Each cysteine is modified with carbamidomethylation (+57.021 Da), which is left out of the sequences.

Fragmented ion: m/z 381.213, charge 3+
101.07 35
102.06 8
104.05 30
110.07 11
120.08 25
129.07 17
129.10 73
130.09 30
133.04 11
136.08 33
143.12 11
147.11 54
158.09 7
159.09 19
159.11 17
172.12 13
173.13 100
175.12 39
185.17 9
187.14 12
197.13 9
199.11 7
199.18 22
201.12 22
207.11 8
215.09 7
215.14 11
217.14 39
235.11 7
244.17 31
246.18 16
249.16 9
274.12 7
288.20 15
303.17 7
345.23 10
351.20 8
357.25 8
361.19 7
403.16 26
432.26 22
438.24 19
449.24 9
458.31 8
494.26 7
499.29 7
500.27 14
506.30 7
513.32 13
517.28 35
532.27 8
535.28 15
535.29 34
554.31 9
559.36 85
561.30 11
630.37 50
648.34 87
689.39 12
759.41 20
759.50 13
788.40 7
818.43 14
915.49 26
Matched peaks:
* 147.11 = y_1
* 351.20 = y_3
* 438.24 = y_4
* 535.29 = y_5
* 506.30 = b_4
* 129.10 = y_1-H2O
* 130.09 = y_1-NH3
* 517.28 = y_5-H2O
* 120.08 = imm(F)
* 136.08 = imm(Y)
First choice: TKYITPSGFK
Certainty: 99%
PTMs: none; Theoretical neutral mass: 1140.6179 Da; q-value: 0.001; Stretches of unproven order: T1-I4, G8-F9

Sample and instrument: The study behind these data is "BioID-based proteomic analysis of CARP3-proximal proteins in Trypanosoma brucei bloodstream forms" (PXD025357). Biological source: Trypanosoma brucei. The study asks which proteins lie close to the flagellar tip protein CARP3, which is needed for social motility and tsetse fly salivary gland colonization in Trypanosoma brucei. Recorded for this sample: material: cells; time: bloodstream form. Digest: trypsin. The instrument in this experiment was Q Exactive. Processing: isotope clusters collapsed and converted to charge 1; other peaks left as measured.